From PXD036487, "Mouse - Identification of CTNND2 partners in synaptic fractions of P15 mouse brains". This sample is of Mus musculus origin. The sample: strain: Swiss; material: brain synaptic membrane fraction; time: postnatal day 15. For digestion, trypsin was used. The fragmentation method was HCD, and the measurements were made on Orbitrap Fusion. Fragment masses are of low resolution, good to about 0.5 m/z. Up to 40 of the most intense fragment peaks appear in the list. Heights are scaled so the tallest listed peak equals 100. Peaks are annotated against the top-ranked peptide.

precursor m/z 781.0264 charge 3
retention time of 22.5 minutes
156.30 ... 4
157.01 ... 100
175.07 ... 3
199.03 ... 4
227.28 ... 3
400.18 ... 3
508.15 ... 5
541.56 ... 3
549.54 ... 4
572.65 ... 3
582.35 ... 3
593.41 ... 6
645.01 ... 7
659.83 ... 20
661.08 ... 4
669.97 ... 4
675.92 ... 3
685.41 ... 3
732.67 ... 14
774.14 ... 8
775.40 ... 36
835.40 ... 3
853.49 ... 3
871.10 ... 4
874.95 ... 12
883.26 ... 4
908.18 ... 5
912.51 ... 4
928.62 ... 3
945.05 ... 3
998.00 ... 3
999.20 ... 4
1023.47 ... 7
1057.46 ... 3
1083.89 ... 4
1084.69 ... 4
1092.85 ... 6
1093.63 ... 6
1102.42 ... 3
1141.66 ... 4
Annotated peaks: 157.01 [y1-H2O], 775.40 [parent-H2O^3+], 659.83 [y12^2+], 874.95 [y16^2+], 1023.47 [b9], 593.41 [b5], 1057.46 [y19^2+], 685.41 [y6], 928.62 [y8], 175.07 [y1]
Possible identities: {"RASYDSVEDSSESENSPVARR": "near certain"}
Mods: none
Calculated mass: 2340.0578 Da
Precursor mass error: -0.2 ppm
Share of listed intensity explained: 60%
Bond coverage: 6 of 20
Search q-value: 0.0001
Protein: Protein piccolo (Pclo, Q9QYX7)
Position in protein: 1442-1462
Taxon: Mus musculus
Measured neutral mass: 2340.057 Da